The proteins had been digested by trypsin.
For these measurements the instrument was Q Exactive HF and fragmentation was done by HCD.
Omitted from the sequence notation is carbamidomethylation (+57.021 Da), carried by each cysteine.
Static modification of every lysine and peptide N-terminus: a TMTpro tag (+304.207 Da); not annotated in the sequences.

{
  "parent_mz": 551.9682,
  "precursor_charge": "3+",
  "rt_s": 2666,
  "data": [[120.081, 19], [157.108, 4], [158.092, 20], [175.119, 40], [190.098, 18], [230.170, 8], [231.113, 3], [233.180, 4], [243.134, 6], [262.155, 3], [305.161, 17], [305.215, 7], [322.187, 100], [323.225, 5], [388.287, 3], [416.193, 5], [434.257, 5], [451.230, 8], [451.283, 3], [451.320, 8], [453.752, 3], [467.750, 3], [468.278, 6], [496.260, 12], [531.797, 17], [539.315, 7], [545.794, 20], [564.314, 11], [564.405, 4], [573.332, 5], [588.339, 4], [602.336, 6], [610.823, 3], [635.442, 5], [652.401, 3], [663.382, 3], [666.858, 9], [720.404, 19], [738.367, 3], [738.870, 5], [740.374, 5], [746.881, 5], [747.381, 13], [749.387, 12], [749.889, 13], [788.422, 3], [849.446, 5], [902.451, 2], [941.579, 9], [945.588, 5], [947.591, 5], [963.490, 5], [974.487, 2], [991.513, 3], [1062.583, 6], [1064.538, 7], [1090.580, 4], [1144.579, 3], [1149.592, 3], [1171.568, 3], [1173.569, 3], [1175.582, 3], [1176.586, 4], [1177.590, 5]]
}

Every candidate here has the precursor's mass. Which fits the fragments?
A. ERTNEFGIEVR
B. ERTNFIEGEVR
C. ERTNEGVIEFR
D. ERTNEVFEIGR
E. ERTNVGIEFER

Choice C (ERTNEGVIEFR).

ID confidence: 0.99
Fragment assignments: y1 +R = 175.119 | y2 +F = 322.187 | y3 +E = 451.230 | y4 +I = 564.314 | y5 +V = 663.382 | y6 +G = 720.404 | y7 +E = 849.446 | y8 +N = 963.490 | y9 +T = 1064.538 | y10++ +R = 610.823 | b1 +E = 434.257 | b5++ = 467.750 | b6 +G = 991.513 | b6++ = 496.260 | b7 +V = 1090.580 | b7++ = 545.794 | b8++ +I = 602.336 | b9++ +E = 666.858 | y1-H2O = 157.108 | y1-NH3 = 158.092 | y2-NH3 = 305.161 | b2-NH3 = 573.332 | b4-NH3 = 788.422 | b6-NH3 = 974.487 | a7 = 1062.583 | int(IE) = 243.134 | immonium F = 120.081 | tag ion = 305.215